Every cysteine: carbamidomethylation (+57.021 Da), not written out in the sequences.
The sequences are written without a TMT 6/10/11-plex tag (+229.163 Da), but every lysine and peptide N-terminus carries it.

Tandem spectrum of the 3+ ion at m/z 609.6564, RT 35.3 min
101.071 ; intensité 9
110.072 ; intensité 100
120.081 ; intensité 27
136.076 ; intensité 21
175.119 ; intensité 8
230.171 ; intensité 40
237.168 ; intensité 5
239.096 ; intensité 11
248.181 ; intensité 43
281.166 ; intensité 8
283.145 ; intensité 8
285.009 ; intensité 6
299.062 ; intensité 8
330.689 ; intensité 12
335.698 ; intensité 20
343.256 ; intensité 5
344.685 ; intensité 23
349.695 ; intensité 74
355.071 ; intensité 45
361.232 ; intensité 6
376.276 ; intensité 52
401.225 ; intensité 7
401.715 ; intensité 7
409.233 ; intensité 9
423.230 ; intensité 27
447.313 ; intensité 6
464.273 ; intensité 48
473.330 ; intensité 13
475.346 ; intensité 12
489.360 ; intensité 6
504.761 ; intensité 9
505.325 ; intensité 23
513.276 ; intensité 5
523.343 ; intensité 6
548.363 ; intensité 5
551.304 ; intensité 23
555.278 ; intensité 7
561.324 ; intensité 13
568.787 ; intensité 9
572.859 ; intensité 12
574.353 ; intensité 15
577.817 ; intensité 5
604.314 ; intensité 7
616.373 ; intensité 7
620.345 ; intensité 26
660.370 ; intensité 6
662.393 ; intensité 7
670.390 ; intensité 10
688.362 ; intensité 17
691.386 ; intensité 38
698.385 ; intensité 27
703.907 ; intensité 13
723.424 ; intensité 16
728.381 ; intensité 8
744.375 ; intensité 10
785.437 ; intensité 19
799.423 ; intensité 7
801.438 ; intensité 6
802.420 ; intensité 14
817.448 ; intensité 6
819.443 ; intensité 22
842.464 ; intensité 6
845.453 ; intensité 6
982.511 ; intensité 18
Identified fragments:
immonium Q 101.07
immonium H 110.07
immonium F 120.08
immonium Y 136.08
cleaved tag 230.17
b4++ 349.70
y1 376.28
y5-H2O++ 401.23
y5-NH3++ 401.72
b5++ 423.23
b2 464.27
b6++ 504.76
y2 505.33
b3 561.32
b7++ 568.79
b8++ 604.31
y3 620.35
a4 670.39
y4 691.39
b4 698.39
y5-H2O 801.44
y5-NH3 802.42
y5 819.44
b5 845.45
y6 982.51
First choice: SFPHFYQADEK
Confidence: 99%
PTMs: only the fixed ones
Molecular formula: C80[13C]8H125N17[15N]2O23
Monoisotopic mass: 1825.9405 Da
Error: +3.8 ppm
Share of listed intensity explained: 58%
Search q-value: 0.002
Protein match: Lysosome membrane protein 2 (Scarb2, P27615)
Taxon: Rattus norvegicus
Precursor neutral mass: 1825.947 Da
Peptide ends: one end was not made by the enzyme
Residues whose order the peaks leave open: S1-F2

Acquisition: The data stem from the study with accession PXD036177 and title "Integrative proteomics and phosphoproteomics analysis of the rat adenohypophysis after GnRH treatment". Sample origin: Rattus norvegicus. Conditions of this sample: material: adenohypophysis; multiplexed conditions: negative control and GnRH (gonadorelin) treated. Proteins were subjected to digestion with trypsin. Fragmentation was carried out by HCD, with Q Exactive HF as the instrument.